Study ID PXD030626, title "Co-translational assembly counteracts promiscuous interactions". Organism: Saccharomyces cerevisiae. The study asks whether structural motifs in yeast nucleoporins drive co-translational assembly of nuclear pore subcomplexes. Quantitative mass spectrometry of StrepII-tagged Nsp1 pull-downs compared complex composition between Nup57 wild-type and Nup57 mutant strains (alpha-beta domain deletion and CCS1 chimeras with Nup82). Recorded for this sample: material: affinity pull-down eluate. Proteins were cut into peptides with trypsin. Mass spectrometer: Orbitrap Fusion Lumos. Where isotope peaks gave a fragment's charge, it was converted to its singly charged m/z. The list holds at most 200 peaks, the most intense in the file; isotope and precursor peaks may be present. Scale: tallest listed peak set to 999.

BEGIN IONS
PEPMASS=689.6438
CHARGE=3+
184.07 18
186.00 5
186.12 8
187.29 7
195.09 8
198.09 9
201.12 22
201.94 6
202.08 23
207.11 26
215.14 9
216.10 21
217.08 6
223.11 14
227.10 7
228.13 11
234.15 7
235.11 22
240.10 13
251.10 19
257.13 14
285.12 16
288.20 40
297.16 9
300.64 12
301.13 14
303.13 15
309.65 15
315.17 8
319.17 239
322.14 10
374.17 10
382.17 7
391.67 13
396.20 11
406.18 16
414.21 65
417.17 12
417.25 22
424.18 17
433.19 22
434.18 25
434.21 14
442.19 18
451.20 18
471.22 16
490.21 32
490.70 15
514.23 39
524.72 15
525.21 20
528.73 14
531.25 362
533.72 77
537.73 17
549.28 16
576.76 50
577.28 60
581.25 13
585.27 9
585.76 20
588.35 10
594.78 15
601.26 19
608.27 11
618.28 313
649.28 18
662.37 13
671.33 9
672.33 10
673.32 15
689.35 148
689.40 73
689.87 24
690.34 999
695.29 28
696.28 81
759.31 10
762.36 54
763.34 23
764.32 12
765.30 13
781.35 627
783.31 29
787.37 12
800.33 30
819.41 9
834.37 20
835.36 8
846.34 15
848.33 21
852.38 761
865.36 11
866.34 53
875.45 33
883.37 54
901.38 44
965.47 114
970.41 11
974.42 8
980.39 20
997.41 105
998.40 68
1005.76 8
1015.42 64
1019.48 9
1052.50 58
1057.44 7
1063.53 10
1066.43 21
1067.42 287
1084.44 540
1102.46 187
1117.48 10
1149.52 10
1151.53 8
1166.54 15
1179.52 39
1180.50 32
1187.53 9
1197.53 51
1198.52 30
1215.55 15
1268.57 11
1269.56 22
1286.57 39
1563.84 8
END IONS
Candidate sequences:
- QQGHFDSTNSLAYSPDGSR	0.99
Matched intensity: 62%
Cleavages seen: 11 of 18
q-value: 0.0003
Protein: Periodic tryptophan protein 2 (PWP2, P25635)
Protein's organism: Saccharomyces cerevisiae
Measured neutral mass: 2065.910 Da
Residues the ladder does not order: G3-H4, F5-S7, P15-D16, G17-R19
Peak labels: int NS-H2O = 184.07; int GH = 195.09; int TN-H2O = 198.09; int SL = 201.12; int NS = 202.08; int AY-CO = 207.11; int TN = 216.10; int YS-CO = 223.11; int AY = 235.11; b2-NH3 = 240.10; int YS = 251.10; b2 = 257.13; int STN-H2O = 285.12; int NSL-H2O = 297.16; y6-H2O++ = 300.64; y6-NH3++ = 301.13; int STN = 303.13; y6++ = 309.65; int NSL = 315.17; y3 = 319.17; int AYS = 322.14; y7-H2O++ = 382.17; b7-H2O++ = 391.67; y4-NH3 = 417.17; b4-NH3 = 434.18; b8-H2O++ = 442.19; b4 = 451.20; y5-NH3 = 514.23; y5 = 531.25; b5-NH3 = 581.25; y6-NH3 = 601.26; b11++ = 608.27; y6 = 618.28; b6-H2O = 695.29; b6-NH3 = 696.28; y7-H2O = 763.34; y7-NH3 = 764.32; y7 = 781.35; b7-NH3 = 783.31; b7 = 800.33; y8-H2O = 834.37; y8-NH3 = 835.36; y8 = 852.38; b8-H2O = 883.37; b8 = 901.38; y9 = 965.47; b9-H2O = 997.41; b9-NH3 = 998.40; b9 = 1015.42; y10 = 1052.50; b10-H2O = 1084.44; b10 = 1102.46; y11-NH3 = 1149.52; y11 = 1166.54; b11-H2O = 1197.53; b11 = 1215.55; b12-H2O = 1268.57; b12-NH3 = 1269.56; b12 = 1286.57